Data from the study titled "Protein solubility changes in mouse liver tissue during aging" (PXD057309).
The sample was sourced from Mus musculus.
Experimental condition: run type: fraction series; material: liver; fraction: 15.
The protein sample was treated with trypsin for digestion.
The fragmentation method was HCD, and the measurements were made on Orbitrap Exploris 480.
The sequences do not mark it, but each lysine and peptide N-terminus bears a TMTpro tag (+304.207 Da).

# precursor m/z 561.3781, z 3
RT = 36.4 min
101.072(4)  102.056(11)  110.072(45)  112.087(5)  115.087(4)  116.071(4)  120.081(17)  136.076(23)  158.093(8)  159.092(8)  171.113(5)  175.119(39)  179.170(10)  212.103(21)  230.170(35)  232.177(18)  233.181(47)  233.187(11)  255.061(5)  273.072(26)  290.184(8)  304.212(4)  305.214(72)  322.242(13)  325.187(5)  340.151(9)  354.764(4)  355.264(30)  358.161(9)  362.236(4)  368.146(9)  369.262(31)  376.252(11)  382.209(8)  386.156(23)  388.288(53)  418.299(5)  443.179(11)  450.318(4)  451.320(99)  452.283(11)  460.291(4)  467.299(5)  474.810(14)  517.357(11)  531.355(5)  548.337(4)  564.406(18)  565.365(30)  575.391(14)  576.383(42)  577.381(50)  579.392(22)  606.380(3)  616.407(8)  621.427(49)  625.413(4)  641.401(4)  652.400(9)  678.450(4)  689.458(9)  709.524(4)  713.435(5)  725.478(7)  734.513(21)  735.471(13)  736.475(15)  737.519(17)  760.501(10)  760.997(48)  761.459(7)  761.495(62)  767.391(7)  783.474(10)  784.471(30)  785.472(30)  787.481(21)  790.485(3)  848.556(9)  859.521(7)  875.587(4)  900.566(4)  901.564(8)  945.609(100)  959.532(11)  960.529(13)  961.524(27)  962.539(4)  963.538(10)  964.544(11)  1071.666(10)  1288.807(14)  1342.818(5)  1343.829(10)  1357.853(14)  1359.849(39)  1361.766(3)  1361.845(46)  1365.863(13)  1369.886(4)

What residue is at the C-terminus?
Lysine, symbol K.

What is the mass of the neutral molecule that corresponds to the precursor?
1681.112 Da, which is the difference m/z − 1.00728 multiplied by 3.

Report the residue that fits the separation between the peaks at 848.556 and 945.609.
The gap comes to 97.053. The residue that fits is proline (P), residue mass 97.053.

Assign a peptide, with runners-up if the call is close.
KPNLGLK
Confidence: 99%

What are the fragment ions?
945.61  y6
451.32  y1
305.21  cleaved tag
621.43  y3
369.26  b1^2
734.51  y4
564.41  y2
737.52  b1
474.81  b3^2
848.56  y5
382.21  int(PNLG)
616.41  b6^2
531.36  b4^2
325.19  int(PNL)
709.52  a1